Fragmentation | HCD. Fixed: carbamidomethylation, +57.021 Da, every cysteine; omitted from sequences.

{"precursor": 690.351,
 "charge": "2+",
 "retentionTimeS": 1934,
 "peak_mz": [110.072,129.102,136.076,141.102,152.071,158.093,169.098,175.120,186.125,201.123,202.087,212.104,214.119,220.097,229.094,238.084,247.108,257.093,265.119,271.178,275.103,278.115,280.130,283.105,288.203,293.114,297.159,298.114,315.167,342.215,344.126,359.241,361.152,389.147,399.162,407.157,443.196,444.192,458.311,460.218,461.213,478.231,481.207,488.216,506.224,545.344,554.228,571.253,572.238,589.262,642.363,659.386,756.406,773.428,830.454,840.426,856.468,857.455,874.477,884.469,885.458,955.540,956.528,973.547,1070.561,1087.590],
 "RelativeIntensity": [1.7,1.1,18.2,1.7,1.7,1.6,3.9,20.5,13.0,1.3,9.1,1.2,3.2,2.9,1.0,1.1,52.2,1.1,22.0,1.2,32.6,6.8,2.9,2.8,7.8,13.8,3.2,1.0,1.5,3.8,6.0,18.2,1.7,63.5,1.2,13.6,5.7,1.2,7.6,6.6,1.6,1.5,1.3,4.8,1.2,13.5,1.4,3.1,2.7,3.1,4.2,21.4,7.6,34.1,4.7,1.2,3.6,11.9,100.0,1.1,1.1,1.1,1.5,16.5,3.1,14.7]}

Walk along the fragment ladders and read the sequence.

The neutral mass of the precursor (m/z 690.351, 2+) is 1378.687 Da.

Reading the y ions from the C-terminus, with water plus a proton (19.018) as the start:
y1 175.120: +156.102 = R
y2 288.203: +113.083 = L/I
y3 359.241: +71.038 = A
y4 458.311: +99.070 = V
y5 545.344: +87.033 = S
y6 659.386: +114.042 = N
y7 773.428: +114.042 = N
y8 874.477: +101.049 = T
y9 973.547: +99.070 = V
y10 1087.590: +114.043 = N
The last y ion falls 292.10 short of MH+, which corresponds to tentatively E + Y, order unknown

From a start of one proton (1.007), the b ions read from the N-terminal end:
b2 293.114: +292.107 = tentatively E + Y, order unknown
b3 407.157: +114.043 = N
b4 506.224: +99.067 = V

From these steps alone: {292.107}NVTNNSVALR. Each L may be isoleucine.

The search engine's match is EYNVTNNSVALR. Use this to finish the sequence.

EY accounts for the 292.107 gap (calc. 292.106).
Whole peptide: calculated 1378.684 Da, measured 1378.687.

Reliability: very strong, 99%
Fragment annotation: 136.076 [imm. Y], 158.093 [y1-NH3], 175.120 [y1], 186.125 [internal NV-CO], 201.123 [internal VT], 214.119 [internal NV], 229.094 [internal NN], 265.119 [a2], 271.178 [y2-NH3], 275.103 [b2-H2O], 278.115 [internal YN], 288.203 [y2], 293.114 [b2], 297.159 [internal NVT-H2O], 315.167 [internal NVT], 342.215 [y3-NH3], 359.241 [y3], 389.147 [b3-H2O], 407.157 [b3], 458.311 [y4], 478.231 [a4], 488.216 [b4-H2O], 506.224 [b4], 545.344 [y5], 589.262 [b5-H2O], 642.363 [y6-NH3], 659.386 [y6], 756.406 [y7-NH3], 773.428 [y7], 856.468 [y8-H2O], 857.455 [y8-NH3], 874.477 [y8], 955.540 [y9-H2O], 973.547 [y9], 1070.561 [y10-NH3], 1087.590 [y10]